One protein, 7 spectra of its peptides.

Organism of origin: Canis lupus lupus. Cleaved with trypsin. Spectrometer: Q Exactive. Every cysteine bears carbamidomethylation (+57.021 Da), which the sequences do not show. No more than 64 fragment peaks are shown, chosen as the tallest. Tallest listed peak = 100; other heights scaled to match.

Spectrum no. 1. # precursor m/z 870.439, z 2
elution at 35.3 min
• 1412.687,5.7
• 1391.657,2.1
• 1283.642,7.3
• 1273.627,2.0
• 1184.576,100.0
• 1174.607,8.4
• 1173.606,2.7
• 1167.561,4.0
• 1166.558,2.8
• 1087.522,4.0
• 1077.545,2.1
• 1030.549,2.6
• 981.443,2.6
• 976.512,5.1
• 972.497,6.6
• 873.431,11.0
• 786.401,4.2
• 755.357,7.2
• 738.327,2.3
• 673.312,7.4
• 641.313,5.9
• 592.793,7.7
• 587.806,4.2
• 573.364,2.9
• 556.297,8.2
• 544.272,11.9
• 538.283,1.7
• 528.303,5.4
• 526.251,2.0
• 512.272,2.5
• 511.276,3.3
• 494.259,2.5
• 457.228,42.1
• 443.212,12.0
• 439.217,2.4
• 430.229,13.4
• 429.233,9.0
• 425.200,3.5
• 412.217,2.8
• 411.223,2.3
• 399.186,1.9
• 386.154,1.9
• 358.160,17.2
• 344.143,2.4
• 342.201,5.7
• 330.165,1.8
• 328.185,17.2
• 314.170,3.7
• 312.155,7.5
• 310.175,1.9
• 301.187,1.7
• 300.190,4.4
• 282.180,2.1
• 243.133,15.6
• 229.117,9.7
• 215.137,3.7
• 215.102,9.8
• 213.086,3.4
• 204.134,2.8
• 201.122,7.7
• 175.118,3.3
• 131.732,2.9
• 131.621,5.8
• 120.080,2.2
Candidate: VDIEVPDVSIENPEGK
Posterior probability: 99%
Peak labels:
201.122 → int. SI
204.134 → y(2)
213.086 → int. PD
215.102 → b(2)
215.137 → int. IE-CO
229.117 → int. DI
243.133 → int. IE
300.190 → a(3)
310.175 → b(3)-H2O
312.155 → int. VPD
328.185 → b(3)
330.165 → int. SIE
342.201 → int. IEV
358.160 → int. DIE
399.186 → int. PDVS
411.223 → int. VPDV
412.217 → y(4)-H2O
429.233 → a(4)
430.229 → y(4)
439.217 → b(4)-H2O
457.228 → b(4)
512.272 → int. PDVSI
528.303 → a(5)
538.283 → b(5)-H2O
544.272 → y(5)
556.297 → b(5)
592.793 → y(11)^2
641.313 → int. PDVSIE
673.312 → y(6)
786.401 → y(7)
873.431 → y(8)
972.497 → y(9)
1087.522 → y(10)
1166.558 → y(11)-H2O
1167.561 → y(11)-NH3
1184.576 → y(11)
1283.642 → y(12)
1412.687 → y(13)

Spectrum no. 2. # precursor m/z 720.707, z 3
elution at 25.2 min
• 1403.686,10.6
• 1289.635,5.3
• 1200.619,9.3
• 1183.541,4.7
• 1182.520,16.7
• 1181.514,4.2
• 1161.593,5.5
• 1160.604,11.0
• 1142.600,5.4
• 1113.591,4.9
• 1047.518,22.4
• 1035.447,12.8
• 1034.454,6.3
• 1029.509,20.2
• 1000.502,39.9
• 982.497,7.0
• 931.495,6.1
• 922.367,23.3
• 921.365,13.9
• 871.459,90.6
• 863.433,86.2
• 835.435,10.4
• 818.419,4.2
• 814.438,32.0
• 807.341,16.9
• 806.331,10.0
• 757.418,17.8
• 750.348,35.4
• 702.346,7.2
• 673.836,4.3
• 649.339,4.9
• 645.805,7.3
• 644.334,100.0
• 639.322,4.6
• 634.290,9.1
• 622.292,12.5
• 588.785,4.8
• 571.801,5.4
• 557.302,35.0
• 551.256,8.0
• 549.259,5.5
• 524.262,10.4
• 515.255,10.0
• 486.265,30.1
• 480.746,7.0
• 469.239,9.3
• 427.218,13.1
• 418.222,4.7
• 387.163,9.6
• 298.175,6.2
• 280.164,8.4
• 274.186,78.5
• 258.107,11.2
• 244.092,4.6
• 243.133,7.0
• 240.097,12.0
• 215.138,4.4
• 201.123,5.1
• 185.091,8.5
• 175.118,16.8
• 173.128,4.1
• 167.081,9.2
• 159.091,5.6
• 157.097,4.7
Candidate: GGAEVHAQLPSLEGGLSAPDVR
Posterior probability: 99%
Peak labels:
157.097 → int. PS-CO
167.081 → int. PS-H2O
173.128 → int. SL-CO
175.118 → y(1)
185.091 → int. PS
201.123 → int. SL
215.138 → int. LE-CO
240.097 → int. GAE-H2O
243.133 → int. LE
244.092 → int. EGG
258.107 → int. GAE
274.186 → y(2)
280.164 → int. LPS-H2O
298.175 → int. LPS
427.218 → int. PSLE
469.239 → y(4)-NH3
480.746 → b(10)^2
486.265 → y(4)
515.255 → b(11)-H2O^2
524.262 → b(11)^2
551.256 → b(6)
557.302 → y(5)
571.801 → b(12)-H2O^2
622.292 → b(7)
644.334 → y(6)
649.339 → y(13)^2
673.836 → b(14)^2
702.346 → b(15)^2
750.348 → b(8)
757.418 → y(7)
814.438 → y(8)
835.435 → a(9)
863.433 → b(9)
871.459 → y(9)
982.497 → y(10)-H2O
1000.502 → y(10)
1029.509 → b(11)-H2O
1047.518 → b(11)
1113.591 → y(11)
1142.600 → b(12)-H2O
1160.604 → b(12)
1200.619 → y(12)
1289.635 → b(13)
1403.686 → b(15)

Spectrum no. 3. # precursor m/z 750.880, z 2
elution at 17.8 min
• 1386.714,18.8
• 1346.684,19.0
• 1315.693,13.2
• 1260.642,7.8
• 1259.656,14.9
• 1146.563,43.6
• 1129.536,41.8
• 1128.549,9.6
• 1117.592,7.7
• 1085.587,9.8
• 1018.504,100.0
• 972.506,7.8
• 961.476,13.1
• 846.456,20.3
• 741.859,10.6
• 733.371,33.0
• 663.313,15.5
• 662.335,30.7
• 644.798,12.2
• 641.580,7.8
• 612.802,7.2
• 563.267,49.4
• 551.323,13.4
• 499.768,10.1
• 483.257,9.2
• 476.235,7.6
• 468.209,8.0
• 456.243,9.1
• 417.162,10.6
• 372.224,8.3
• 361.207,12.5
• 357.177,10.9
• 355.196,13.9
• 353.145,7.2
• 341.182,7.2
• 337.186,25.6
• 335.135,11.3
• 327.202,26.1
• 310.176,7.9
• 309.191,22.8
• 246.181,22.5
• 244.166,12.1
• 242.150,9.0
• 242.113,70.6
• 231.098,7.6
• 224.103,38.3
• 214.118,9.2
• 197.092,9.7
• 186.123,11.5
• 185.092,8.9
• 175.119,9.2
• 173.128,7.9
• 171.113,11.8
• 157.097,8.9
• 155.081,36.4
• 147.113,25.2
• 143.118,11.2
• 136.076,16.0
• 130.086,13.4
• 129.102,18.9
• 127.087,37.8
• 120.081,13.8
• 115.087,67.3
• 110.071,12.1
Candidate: GPSLQGDLAVSDDVK
Posterior probability: 99%
Peak labels:
127.087 → a(2)
129.102 → y(1)-H2O
130.086 → y(1)-NH3
143.118 → int. AV-CO
147.113 → y(1)
155.081 → b(2)
157.097 → int. PS-CO
171.113 → int. AV
185.092 → int. PS
214.118 → a(3)
224.103 → b(3)-H2O
242.113 → b(3)
242.150 → int. LQ
246.181 → y(2)
327.202 → a(4)
337.186 → b(4)-H2O
355.196 → b(4)
357.177 → int. GDLA
361.207 → y(3)
417.162 → int. VSDD
476.235 → y(4)
483.257 → b(5)
563.267 → y(5)
662.335 → y(6)
733.371 → y(7)
846.456 → y(8)
961.476 → y(9)
1018.504 → y(10)
1128.549 → y(11)-H2O
1129.536 → y(11)-NH3
1146.563 → y(11)
1259.656 → y(12)
1346.684 → y(13)

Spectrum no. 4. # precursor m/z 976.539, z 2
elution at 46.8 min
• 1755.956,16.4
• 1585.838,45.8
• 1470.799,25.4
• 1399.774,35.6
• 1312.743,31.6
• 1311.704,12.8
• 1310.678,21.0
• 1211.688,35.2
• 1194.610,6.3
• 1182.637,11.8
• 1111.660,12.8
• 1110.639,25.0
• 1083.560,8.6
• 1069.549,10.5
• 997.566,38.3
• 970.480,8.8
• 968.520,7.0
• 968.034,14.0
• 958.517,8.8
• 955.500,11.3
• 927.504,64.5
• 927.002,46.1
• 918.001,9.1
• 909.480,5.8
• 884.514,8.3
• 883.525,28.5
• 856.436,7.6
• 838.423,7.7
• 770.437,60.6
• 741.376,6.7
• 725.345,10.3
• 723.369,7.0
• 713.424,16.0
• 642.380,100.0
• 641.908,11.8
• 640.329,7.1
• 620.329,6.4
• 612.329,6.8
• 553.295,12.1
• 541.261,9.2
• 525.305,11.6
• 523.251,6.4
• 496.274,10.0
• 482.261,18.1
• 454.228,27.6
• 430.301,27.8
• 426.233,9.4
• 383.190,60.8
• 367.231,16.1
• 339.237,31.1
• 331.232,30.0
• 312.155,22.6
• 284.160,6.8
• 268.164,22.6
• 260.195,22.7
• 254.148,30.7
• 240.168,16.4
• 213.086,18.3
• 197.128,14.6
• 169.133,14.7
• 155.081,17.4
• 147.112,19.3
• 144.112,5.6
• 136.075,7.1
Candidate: VPGIDASTTLNLGAPDVALK
Posterior probability: 99%
Peak labels:
147.112 → y(1)
155.081 → int. PG
169.133 → a(2)
197.128 → b(2)
213.086 → int. PD
254.148 → b(3)
260.195 → y(2)
268.164 → int. PGI
312.155 → int. PDV
331.232 → y(3)
339.237 → a(4)
367.231 → b(4)
383.190 → int. PGID
430.301 → y(4)
454.228 → int. PGIDA
482.261 → b(5)
496.274 → int. PDVAL
541.261 → int. PGIDAS
553.295 → b(6)
612.329 → a(7)
640.329 → b(7)
642.380 → y(6)
713.424 → y(7)
723.369 → b(8)-H2O
741.376 → b(8)
770.437 → y(8)
883.525 → y(9)
918.001 → y(19)-H2O^2
927.002 → y(19)^2
927.504 → y(19)^2 13C
955.500 → b(10)
968.034 → p-NH3^2
997.566 → y(10)
1069.549 → b(11)
1110.639 → y(11)
1182.637 → b(12)
1211.688 → y(12)
1310.678 → b(14)
1312.743 → y(13)
1399.774 → y(14)
1470.799 → y(15)
1585.838 → y(16)
1755.956 → y(18)

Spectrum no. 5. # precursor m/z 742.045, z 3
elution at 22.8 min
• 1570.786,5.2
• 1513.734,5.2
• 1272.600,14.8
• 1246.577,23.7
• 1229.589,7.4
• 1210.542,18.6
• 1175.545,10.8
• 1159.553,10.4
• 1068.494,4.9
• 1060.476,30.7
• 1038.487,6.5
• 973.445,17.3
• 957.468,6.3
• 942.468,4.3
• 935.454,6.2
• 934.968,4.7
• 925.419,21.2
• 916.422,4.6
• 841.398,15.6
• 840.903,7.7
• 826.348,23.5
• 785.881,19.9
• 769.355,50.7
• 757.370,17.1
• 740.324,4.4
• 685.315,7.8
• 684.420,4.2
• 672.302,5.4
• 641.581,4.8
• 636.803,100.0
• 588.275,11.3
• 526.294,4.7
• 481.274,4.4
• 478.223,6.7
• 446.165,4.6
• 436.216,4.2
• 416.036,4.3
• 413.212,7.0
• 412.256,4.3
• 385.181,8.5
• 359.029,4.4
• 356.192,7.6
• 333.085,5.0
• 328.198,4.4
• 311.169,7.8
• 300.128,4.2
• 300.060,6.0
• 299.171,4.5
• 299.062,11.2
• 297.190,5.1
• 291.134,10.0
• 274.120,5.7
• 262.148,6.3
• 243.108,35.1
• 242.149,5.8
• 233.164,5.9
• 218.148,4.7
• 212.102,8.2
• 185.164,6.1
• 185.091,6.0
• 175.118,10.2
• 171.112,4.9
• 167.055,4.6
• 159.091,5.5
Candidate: GGQIGLQGPGLSVSGFPGHSESR
Posterior probability: 99%
Peak labels:
171.112 → int. IG
175.118 → y(1)
212.102 → int. GPG
242.149 → int. QI
243.108 → b(3)
262.148 → y(2)
299.171 → int. GQI
328.198 → a(4)
356.192 → b(4)
385.181 → y(7)^2
412.256 → int. QIGL
413.212 → b(5)
478.223 → y(4)
526.294 → b(6)
672.302 → y(6)
757.370 → y(15)^2
769.355 → y(7)
785.881 → y(16)^2
840.903 → y(17)-H2O^2
841.398 → y(17)-NH3^2
916.422 → y(8)
934.968 → y(19)^2
973.445 → y(9)
1060.476 → y(10)
1159.553 → y(11)
1246.577 → y(12)
1513.734 → y(15)

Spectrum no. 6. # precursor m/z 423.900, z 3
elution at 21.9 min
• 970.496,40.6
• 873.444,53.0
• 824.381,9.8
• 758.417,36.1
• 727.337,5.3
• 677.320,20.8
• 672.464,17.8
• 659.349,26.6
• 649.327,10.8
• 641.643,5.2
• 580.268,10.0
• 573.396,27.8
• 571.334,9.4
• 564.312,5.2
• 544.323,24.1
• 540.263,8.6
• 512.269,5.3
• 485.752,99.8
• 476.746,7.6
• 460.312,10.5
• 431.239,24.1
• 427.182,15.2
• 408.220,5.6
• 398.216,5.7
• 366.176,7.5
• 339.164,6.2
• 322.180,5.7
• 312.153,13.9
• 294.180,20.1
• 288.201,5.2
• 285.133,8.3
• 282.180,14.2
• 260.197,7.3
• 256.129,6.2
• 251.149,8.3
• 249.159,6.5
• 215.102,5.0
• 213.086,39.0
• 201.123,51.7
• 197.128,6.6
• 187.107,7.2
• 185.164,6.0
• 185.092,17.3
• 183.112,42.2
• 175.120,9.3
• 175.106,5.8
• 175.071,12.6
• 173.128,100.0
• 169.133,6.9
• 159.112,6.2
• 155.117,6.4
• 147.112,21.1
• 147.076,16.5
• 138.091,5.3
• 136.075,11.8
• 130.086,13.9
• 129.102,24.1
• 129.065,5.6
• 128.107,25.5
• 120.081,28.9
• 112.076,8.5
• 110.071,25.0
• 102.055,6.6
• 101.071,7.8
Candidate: VTVPDVDLHFK
Posterior probability: 99%
Peak labels:
110.071 → H immonium
120.081 → F immonium
129.102 → y(1)-H2O
130.086 → y(1)-NH3
147.112 → y(1)
169.133 → int. VP-CO
173.128 → a(2)
183.112 → b(2)-H2O
185.092 → int. PD-CO
187.107 → int. DV-CO
197.128 → int. VP
201.123 → b(2)
213.086 → int. PD
215.102 → int. DV
251.149 → int. LH
282.180 → b(3)-H2O
285.133 → int. HF
294.180 → y(2)
312.153 → int. VPD
366.176 → int. DLH
398.216 → int. LHF
427.182 → int. PDVD
431.239 → y(3)
476.746 → y(8)-H2O^2
485.752 → y(8)^2
512.269 → b(5)
540.263 → int. PDVDL
544.323 → y(4)
659.349 → y(5)
677.320 → int. PDVDLH
758.417 → y(6)
873.444 → y(7)
970.496 → y(8)

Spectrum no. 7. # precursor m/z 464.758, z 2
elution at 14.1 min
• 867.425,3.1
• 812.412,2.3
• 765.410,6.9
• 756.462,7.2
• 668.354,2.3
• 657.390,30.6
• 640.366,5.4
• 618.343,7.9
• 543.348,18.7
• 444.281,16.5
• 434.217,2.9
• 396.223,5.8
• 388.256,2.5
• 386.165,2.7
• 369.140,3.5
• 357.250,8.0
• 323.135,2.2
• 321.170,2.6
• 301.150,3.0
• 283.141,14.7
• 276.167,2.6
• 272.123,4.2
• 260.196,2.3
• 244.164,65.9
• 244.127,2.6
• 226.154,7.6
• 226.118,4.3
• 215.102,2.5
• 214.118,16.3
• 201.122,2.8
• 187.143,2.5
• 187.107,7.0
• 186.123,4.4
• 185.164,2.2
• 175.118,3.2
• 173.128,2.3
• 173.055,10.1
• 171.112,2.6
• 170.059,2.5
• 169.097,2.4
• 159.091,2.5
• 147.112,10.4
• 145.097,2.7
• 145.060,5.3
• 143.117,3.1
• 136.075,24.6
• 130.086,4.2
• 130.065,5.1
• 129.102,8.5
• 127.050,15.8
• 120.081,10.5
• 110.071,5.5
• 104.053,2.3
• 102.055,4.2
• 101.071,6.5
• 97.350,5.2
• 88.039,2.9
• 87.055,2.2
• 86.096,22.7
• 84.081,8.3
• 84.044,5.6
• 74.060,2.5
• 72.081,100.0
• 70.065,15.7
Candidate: GDVNVSLPK
Posterior probability: 99%
Peak labels:
70.065 → P immonium
72.081 → V immonium
84.081 → K-NH3 immonium
86.096 → L/I immonium
87.055 → N immonium
88.039 → D immonium
129.102 → y(1)-H2O
130.086 → y(1)-NH3
145.060 → a(2)
147.112 → y(1)
169.097 → int. VS-H2O
173.055 → b(2)
173.128 → int. SL-CO
186.123 → int. VN-CO
187.107 → int. VS
201.122 → int. SL
214.118 → int. VN
215.102 → int. DV
226.154 → y(2)-H2O
244.127 → a(3)
244.164 → y(2)
272.123 → b(3)
283.141 → int. NVS-H2O
301.150 → int. NVS
357.250 → y(3)
369.140 → b(4)-NH3
386.165 → b(4)
444.281 → y(4)
543.348 → y(5)
640.366 → y(6)-NH3
657.390 → y(6)
756.462 → y(7)

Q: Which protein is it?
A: AHNAK nucleoprotein (AHNAK, A0A8C0MJ24).